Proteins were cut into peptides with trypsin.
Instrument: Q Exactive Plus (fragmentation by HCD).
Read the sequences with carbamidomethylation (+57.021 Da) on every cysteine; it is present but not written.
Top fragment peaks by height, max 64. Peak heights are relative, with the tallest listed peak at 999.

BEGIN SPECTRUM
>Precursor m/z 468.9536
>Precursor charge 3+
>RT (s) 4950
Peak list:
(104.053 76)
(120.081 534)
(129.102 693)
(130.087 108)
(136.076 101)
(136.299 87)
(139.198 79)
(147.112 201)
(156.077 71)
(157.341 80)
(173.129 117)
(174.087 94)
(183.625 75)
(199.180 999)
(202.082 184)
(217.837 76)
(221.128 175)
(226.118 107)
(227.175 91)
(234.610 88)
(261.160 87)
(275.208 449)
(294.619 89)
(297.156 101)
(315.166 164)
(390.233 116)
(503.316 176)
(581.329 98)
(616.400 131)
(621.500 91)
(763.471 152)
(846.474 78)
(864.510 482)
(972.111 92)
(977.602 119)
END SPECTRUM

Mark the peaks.
* 199.180 = a_2
* 129.102 = y_1-H2O
* 120.081 = imm. F
* 864.510 = y_7
* 275.208 = y_2
* 147.112 = y_1
* 202.082 = int. NS
* 503.316 = y_4
* 315.166 = int. INS
* 763.471 = y_6
* 616.400 = y_5
* 977.602 = y_8
* 390.233 = y_3
* 130.087 = y_1-NH3
* 297.156 = int. INS-H2O
* 581.329 = y_10-NH3^2
* 174.087 = int. NS-CO
* 227.175 = b_2
* 261.160 = int. FL

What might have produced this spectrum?
* LINSITFLIDKK | 0.99